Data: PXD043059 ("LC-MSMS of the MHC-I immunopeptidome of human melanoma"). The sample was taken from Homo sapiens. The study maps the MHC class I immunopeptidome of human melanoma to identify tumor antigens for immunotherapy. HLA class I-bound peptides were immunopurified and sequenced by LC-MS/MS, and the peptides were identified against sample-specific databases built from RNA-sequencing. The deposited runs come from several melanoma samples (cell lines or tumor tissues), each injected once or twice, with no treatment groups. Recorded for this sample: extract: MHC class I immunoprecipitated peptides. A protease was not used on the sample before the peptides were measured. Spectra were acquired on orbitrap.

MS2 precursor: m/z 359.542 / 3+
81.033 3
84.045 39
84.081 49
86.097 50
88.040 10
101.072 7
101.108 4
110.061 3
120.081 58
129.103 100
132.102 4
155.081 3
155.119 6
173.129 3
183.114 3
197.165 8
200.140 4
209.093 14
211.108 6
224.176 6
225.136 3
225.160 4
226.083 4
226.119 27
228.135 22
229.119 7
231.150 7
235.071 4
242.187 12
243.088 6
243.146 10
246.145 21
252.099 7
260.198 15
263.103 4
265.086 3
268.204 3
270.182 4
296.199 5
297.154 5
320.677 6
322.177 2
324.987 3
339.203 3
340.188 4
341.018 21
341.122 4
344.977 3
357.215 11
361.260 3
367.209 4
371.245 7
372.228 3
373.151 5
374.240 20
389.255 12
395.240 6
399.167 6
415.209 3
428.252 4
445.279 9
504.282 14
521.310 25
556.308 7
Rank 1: KLFDQANKL (high, 99%)
Molecular formula: C49H81N13O14
Explained intensity: 47%
Bond coverage: 7 of 8
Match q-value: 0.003
From protein: Tight junction protein 2 (TJP2, Q9UDY2)
Residues: 838-846
Organism: Homo sapiens
Assigned peaks:
120.081: Imm-F
86.097: Imm-L/I
84.081: Imm-K-NH3
84.045: Imm-Q-NH3
374.240: y3
260.198: y2
504.282: b4
389.255: b3
242.187: b2
357.215: y3-NH3
88.040: Imm-D
445.279: y4
371.245: b3-H2O
101.072: Imm-Q
556.308: y5-NH3
224.176: b2-H2O
225.160: b2-NH3
101.108: a1
132.102: y1
428.252: y4-NH3
372.228: b3-NH3
361.260: a3